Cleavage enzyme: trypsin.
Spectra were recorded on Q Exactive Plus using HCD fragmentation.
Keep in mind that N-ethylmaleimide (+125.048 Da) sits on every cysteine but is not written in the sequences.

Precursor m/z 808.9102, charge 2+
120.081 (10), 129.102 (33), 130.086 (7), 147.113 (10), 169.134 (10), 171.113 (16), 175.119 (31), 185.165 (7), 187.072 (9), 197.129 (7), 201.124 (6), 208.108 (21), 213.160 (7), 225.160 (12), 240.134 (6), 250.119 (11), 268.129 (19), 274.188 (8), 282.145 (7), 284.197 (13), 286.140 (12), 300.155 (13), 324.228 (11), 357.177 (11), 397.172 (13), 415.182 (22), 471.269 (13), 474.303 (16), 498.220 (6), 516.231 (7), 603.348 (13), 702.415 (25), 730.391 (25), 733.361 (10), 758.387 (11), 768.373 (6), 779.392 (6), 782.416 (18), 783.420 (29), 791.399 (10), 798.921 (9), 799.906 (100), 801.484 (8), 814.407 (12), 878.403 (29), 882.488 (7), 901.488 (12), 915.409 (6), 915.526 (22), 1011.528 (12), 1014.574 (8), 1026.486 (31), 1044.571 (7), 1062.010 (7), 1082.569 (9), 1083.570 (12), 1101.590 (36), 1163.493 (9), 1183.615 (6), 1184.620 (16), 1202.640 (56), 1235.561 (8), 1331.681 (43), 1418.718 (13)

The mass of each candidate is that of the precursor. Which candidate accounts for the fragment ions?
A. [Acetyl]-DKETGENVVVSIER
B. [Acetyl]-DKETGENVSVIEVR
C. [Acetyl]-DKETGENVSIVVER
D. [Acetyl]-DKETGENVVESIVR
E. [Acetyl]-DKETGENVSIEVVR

Which one? D, [Acetyl]-DKETGENVVESIVR. Totals of matched b and y ions: 14 for A, 14 for B, 13 for C, 16 for D and 14 for E.

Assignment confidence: strong
Labelled peaks: 175.119 (y1) | 185.165 (internal IV-28) | 187.072 (internal GE) | 201.124 (internal SI) | 213.160 (internal IV) | 268.129 (b2-18) | 274.188 (y2) | 286.140 (b2) | 397.172 (b3-18) | 415.182 (b3) | 474.303 (y4) | 498.220 (b4-18) | 516.231 (b4) | 603.348 (y5) | 702.415 (y6) | 730.391 (y13^2) | 799.906 (parent-18^2) | 801.484 (y7) | 915.409 (b8) | 915.526 (y8) | 1044.571 (y9) | 1083.570 (y10-18) | 1101.590 (y10) | 1184.620 (y11-18) | 1202.640 (y11) | 1331.681 (y12)